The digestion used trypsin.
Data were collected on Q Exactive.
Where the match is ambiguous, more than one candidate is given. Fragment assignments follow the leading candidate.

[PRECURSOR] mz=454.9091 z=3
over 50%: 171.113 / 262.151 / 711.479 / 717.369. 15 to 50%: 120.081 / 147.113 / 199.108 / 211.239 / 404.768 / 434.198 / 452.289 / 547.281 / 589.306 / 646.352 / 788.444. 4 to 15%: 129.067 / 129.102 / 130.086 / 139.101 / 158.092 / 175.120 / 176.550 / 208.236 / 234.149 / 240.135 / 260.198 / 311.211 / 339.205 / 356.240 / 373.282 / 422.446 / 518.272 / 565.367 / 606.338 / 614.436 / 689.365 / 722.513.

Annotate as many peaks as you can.
175.120 → y1
262.151 → y2
434.198 → y4
547.281 → y5
646.352 → y6
518.272 → b4
589.306 → b5
717.369 → b6
158.092 → y1-NH3
120.081 → b2-NH3²⁺
171.113 → internal LG

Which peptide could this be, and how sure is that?
VRDFAQVLGDSR [very strong]

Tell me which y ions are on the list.
y1, y2, y4, y5 and y6.